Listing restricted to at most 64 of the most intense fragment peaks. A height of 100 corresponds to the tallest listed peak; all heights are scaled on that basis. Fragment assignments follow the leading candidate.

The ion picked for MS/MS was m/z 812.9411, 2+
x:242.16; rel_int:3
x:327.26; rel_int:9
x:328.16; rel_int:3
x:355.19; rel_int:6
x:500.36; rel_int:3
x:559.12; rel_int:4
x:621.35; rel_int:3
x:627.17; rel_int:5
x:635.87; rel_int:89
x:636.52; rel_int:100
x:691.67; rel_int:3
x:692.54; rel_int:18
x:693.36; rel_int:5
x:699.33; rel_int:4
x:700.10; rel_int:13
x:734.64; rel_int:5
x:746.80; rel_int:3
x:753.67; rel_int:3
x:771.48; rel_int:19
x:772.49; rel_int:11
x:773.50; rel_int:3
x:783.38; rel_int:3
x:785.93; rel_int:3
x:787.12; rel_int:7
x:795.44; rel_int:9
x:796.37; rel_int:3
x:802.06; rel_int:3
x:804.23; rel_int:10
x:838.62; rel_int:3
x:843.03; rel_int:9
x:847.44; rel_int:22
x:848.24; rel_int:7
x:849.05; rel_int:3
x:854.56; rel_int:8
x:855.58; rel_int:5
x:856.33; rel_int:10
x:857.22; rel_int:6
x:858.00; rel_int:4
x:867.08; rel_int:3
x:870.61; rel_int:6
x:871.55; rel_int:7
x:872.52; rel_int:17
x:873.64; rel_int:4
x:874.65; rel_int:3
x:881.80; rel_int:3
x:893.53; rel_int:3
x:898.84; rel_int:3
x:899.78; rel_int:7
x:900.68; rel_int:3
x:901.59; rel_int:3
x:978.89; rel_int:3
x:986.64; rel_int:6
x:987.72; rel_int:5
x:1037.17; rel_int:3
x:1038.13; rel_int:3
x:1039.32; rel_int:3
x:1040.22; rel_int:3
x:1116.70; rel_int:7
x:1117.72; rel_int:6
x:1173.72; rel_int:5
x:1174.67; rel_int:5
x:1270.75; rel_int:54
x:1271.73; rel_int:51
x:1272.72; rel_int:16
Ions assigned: 771.48 is y7; 872.52 is y8; 1116.70 is y10; 1173.72 is y11; 1270.75 is y12; 635.87 is y12^2; 692.54 is y13^2; 242.16 is b3; 355.19 is b4; 854.56 is b9; 327.26 is a4; 804.23 is precursor-H2O^2; 772.49 is y7 13C; 873.64 is y8 13C; 1271.73 is y12 13C
Interpretation: LGALPGPFTPGPTPFR
How sure: good
Calculated monoisotopic mass: 1623.8773 Da
Precursor mass error: -5.9 ppm
Matched intensity: 47%
Backbone bonds with an ion: 6 of 15
Measured neutral mass: 1623.868 Da

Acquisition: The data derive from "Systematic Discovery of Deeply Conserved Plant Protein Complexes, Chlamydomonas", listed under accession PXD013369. Sample origin: Chlamydomonas reinhardtii. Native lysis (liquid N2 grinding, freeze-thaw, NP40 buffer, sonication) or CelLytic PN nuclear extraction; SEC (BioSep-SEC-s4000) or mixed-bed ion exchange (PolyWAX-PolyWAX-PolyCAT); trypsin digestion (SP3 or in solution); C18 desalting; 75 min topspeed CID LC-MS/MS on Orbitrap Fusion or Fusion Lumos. Proteolysis was carried out with trypsin. MS2 resolution: low (0.5 m/z tolerance).